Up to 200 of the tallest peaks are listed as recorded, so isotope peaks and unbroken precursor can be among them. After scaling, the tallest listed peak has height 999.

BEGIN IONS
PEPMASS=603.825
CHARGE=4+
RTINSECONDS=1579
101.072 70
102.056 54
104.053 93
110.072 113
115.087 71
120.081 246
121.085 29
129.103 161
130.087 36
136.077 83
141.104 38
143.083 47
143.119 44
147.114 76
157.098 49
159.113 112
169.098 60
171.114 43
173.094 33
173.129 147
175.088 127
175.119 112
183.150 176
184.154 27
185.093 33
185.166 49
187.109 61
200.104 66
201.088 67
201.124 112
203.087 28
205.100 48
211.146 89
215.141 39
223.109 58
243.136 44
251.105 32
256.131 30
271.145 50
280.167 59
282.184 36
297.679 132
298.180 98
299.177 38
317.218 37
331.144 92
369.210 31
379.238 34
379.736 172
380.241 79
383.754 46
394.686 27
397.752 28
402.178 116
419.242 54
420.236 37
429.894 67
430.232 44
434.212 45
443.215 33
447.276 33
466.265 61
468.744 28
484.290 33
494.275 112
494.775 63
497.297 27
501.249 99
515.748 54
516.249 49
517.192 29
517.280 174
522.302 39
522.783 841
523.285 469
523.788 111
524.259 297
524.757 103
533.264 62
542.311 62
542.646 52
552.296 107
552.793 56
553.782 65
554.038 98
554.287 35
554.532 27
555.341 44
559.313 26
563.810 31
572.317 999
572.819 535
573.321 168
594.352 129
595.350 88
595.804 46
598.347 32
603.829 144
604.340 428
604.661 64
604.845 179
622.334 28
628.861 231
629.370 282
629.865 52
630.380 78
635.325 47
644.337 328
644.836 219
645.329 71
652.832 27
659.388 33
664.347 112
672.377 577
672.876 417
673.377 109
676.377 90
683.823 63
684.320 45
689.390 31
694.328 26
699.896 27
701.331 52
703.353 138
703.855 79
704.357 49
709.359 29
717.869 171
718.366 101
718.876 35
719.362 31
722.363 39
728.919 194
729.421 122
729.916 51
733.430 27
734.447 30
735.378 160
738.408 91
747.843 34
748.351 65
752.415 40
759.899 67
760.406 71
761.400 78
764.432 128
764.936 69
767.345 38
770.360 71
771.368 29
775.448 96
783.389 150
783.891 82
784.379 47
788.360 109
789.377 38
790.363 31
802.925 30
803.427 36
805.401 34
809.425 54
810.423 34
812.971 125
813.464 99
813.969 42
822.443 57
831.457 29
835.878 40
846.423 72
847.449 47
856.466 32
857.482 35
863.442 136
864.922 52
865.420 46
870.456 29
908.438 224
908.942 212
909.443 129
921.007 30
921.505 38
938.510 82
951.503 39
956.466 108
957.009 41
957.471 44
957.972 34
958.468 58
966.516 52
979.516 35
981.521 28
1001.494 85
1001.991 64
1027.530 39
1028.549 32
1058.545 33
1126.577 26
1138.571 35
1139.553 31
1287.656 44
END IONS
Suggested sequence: MAQAVAESPALSIVGGGDSVAAVRR (confidence 0.99)
PTMs: none; Elemental formula: C101H174N32O34S; Calculated mass: 2411.2591 Da; Explained intensity: 39%; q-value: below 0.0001; From protein: Phosphoglycerate kinase (pgk, A0A8S0WDY2); Residues whose order the peaks leave open: M1-A2, G16-D18, S19-R24
Marked peaks: 101.072 = imm(Q); 102.056 = imm(E); 104.053 = imm(M); 175.088 = a2; 175.119 = y1; 203.087 = b2; 256.131 = SPA internal; 282.184 = PAL internal; 331.144 = b3; 379.736 = y7++; 380.241 = y7++ M+1; 402.178 = b4; 494.275 = y10++; 494.775 = y10++ M+1; 501.249 = b5; 522.783 = y11++; 523.285 = y11++ M+1; 523.788 = y11++ M+2; 542.311 = y17+++; 542.646 = y17+++ M+1; 555.341 = y5-NH3; 563.810 = y12-NH3++; 572.317 = y12++; 572.819 = y12++ M+1; 573.321 = y12++ M+2; 628.861 = y13++; 672.377 = y14++; 672.876 = y14++ M+1; 673.377 = y14++ M+2; 701.331 = b7; 728.919 = y15++; 729.421 = y15++ M+1; 764.432 = y16++; 764.936 = y16++ M+1; 770.360 = b8-H2O; 771.368 = b8-H2O M+1; 788.360 = b8; 812.971 = y17++; 856.466 = y18++; 921.007 = y19++; 921.505 = y19++ M+1; 956.466 = b10; 957.471 = b10 M+1; 1027.530 = y11-NH3; 1138.571 = b12-H2O; 1139.553 = b12-NH3
Likely also present: LSPLSVSYMFPSHGSVEPGHRK (4+), giving 147.114 = y1; 201.124 = b2; 497.297 = y4; 594.352 = y5; 966.516 = y9; 1287.656 = y12

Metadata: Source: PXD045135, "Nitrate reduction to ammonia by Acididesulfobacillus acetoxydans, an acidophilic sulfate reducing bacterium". The sample was taken from Acididesulfobacillus acetoxydans. Sample details: strain: DSM 29876; material: cells; medium: anoxic basal medium with glycerol and yeast extract; time: mid-exponential phase; treatment: nitrate as electron acceptor (20 mM nitrate). The digestion used trypsin. Mass spectrometer Orbitrap Exploris 480, fragmentation HCD.